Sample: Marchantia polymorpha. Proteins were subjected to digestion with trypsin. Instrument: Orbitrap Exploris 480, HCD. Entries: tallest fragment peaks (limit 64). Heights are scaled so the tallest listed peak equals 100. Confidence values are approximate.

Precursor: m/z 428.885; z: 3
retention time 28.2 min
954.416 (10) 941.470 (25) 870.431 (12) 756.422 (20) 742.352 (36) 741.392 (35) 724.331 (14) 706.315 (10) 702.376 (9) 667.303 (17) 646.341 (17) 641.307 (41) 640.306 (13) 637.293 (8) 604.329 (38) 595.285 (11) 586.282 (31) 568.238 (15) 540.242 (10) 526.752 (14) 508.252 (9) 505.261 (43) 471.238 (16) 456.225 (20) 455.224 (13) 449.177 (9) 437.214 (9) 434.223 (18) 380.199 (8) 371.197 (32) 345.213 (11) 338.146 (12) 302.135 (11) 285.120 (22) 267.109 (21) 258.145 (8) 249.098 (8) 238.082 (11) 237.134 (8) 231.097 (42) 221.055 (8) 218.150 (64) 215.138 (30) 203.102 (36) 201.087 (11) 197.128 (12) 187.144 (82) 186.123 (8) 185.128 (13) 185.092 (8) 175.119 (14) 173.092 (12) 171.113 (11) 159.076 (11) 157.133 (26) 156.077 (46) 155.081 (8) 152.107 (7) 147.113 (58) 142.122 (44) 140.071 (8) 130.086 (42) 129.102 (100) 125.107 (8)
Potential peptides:
- ITEAEHVASEAK (very high, 99%)
Formula: C54H89N15O21
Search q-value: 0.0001
Identified fragments: 129.102 -> y1-H2O+ | 187.144 -> a2+ | 218.150 -> y2+ | 147.113 -> y1+ | 505.261 -> y5+ | 130.086 -> y1-NH3+ | 604.329 -> y6+ | 741.392 -> y7+ | 371.197 -> y7++ | 586.282 -> y11++ | 215.138 -> b2+ | 941.470 -> y9+ | 434.223 -> y4+ | 471.238 -> y9++ | 526.752 -> y10-H2O++ | 870.431 -> y8+ | 338.146 -> int. AEH | 197.128 -> b2-H2O+ | 302.135 -> int. TEA | 437.214 -> int. AEHV | 258.145 -> int. VAS